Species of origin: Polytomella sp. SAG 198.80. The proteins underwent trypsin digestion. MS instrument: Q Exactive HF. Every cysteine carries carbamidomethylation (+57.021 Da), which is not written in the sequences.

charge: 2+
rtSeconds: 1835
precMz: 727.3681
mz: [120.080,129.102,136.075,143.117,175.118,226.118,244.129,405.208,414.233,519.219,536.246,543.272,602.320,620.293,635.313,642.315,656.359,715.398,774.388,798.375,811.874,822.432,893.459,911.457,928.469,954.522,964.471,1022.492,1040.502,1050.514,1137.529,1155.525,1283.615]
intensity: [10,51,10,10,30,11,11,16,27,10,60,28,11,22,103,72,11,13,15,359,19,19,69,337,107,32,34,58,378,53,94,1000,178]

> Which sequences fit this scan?
GLKDELYVMTER - almost certain

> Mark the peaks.
136.075 -> Y immonium; 143.117 -> a2; 175.118 -> y1; 244.129 -> internal KD; 405.208 -> y3; 414.233 -> b4; 519.219 -> y4-NH3; 536.246 -> y4; 543.272 -> b5; 635.313 -> y5; 642.315 -> y10++; 656.359 -> b6; 798.375 -> y6; 911.457 -> y7; 1022.492 -> y8-H2O; 1040.502 -> y8; 1155.525 -> y9; 1283.615 -> y10

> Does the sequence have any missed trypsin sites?
1, located after K3.

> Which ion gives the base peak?
m/z 1155.525 is due to y9, that is, the last 9 residues (DELYVMTER), charge 1+.

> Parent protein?
leucine--tRNA ligase (PPAR00522_LOCUS6220, A0A7S0UUZ6, Polytomella parva), residues 326 to 337.